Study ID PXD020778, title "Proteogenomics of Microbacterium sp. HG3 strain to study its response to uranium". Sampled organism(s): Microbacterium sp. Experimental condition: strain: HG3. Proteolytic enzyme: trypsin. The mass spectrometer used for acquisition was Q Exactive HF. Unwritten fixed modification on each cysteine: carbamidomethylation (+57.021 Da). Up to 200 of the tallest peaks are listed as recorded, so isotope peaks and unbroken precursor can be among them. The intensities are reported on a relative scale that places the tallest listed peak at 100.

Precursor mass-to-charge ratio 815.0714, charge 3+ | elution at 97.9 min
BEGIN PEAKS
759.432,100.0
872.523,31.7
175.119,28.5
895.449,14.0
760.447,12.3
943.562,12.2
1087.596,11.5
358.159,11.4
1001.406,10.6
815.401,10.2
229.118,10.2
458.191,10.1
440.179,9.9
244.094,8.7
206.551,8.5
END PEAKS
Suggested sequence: SPDSAPLQVMACENAIGATELLR
Confidence in the match: fairly confident
PTMs: only the fixed ones; Molecular formula: C102H171N29O36S2; Calculated mass: 2442.1883 Da; Mass error: +1.7 ppm; Matched intensity: 74%; Cleavages seen: 6 of 22; Precursor neutral mass: 2442.192 Da
Peak labels: {"759.43": "y7", "872.52": "y8", "175.12": "y1", "895.45": "b9", "943.56": "y9", "458.19": "b5", "440.18": "b5-H2O", "244.09": "internal EN"}